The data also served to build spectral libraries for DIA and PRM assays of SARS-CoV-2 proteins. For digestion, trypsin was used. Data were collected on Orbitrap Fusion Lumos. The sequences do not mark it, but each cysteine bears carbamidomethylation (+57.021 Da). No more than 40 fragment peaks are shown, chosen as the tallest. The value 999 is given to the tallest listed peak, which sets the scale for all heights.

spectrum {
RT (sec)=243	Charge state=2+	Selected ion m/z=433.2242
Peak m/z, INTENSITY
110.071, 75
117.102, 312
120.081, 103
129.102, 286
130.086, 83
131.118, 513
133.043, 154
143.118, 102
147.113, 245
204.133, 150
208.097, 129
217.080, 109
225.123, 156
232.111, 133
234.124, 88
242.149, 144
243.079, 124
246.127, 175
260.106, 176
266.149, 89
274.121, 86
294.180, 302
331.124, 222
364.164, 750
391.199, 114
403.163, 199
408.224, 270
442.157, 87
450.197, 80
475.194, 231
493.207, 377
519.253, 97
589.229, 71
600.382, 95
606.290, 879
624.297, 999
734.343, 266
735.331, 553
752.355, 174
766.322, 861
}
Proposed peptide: LQSENFK, 50%; alternatively QLSENFK, 25%
Two adjacent residues could be the other way round.
Neutral mass: 864.434 Da
Annotation for the leading candidate:
mz,ion
147.113,y1
294.180,y2
408.224,y3
624.297,y5
752.355,y6
242.149,b2
129.102,y1-H2O
130.086,y1-NH3
391.199,y3-NH3
519.253,y4-H2O
606.290,y5-H2O
734.343,y6-H2O
735.331,y6-NH3
225.123,b2-NH3
217.080,int. SE
331.124,int. SEN
120.081,F immonium